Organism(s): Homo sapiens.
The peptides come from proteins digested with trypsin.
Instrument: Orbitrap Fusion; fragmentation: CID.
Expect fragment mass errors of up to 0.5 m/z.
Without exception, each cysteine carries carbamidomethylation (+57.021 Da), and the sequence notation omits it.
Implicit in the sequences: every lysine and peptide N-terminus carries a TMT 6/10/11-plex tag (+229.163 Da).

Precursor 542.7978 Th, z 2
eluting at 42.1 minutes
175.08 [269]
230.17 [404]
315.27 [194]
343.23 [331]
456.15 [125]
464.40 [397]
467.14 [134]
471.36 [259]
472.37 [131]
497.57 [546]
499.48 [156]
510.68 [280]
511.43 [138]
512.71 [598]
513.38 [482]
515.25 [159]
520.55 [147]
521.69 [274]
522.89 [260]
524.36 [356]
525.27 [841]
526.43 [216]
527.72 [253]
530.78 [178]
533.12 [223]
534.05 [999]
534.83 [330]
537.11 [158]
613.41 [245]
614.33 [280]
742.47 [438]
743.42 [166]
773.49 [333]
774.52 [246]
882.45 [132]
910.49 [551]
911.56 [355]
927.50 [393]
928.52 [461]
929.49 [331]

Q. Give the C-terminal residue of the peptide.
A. R, arginine.

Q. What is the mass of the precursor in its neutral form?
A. It comes to 1083.581 Da, via (m/z − 1.00728) × 2.

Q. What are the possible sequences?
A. LQAACHR, highly likely

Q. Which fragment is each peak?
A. 175.08 is y1+ | 315.27 is a1+ | 343.23 is b1+ | 471.36 is b2+ | 524.36 is b3-H2O+ | 534.05 is parent-H2O++ | 613.41 is b4+ | 614.33 is y5+ | 742.47 is y6+ | 743.42 is y6+ M+1 | 773.49 is b5+ | 910.49 is b6+ | 911.56 is b6+ M+1

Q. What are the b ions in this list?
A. b1, b2, b4, b5 and b6.

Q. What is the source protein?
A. Nucleolar protein 6 (NOL6, Q9H6R4), residues 482 to 488.